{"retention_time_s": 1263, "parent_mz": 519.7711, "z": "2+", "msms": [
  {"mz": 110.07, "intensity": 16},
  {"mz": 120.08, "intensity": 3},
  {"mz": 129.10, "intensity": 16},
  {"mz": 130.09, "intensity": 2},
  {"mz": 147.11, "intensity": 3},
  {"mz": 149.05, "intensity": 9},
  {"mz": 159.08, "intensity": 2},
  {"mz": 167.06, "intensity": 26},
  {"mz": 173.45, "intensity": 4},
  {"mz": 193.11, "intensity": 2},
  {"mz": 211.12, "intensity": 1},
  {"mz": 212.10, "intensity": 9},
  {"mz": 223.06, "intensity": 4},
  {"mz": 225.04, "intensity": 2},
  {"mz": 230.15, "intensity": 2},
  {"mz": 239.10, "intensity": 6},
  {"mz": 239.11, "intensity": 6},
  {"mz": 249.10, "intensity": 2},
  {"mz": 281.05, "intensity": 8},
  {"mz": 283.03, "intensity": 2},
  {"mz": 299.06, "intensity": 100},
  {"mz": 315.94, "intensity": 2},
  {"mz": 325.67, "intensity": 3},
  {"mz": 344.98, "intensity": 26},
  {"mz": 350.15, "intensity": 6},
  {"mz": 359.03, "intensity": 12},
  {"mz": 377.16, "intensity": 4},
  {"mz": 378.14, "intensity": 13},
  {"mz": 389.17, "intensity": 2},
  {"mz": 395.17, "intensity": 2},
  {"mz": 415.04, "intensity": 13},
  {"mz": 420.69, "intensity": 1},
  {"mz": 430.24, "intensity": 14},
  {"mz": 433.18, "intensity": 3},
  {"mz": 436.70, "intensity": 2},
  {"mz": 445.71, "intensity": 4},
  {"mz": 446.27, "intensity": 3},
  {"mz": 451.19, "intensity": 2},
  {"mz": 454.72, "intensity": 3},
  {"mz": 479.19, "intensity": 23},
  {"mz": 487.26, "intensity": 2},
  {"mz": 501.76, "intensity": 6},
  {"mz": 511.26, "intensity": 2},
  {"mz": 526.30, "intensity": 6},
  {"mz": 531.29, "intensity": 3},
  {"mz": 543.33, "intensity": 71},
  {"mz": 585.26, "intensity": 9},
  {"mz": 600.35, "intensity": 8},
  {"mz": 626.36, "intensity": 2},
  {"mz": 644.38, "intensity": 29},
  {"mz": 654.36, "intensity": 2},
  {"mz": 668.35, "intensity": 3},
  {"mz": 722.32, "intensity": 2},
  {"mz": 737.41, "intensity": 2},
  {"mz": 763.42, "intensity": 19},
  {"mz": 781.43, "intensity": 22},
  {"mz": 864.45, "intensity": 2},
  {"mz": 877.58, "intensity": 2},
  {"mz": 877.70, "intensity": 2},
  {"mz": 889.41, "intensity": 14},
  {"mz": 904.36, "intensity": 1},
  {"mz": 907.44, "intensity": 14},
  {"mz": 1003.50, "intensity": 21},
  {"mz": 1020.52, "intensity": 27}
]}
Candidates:
  QEHTPGTRI: confident
Theoretical neutral mass: 1037.5254 Da
Precursor error: +2.2 ppm
Protein's organism: Homo sapiens
Neutral mass: 1037.528 Da
Marked peaks:
immonium H: 110.07
b3-H2O: 377.16
b3-NH3: 378.14
b3: 395.17
b8-NH3 2+: 445.71
y4: 446.27
b4-NH3: 479.19
parent-NH3 2+: 511.26
y5-NH3: 526.30
y5: 543.33
y6-H2O: 626.36
y6: 644.38
y7-H2O: 763.42
y7: 781.43
b8: 907.44

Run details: Taxon: Homo sapiens. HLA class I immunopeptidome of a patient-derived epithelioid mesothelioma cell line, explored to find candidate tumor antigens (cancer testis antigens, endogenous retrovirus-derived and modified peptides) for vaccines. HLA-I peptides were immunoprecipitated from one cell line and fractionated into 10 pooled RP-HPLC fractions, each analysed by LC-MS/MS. Prep note: protease digestion skipped. Acquisition instrument: Orbitrap Fusion.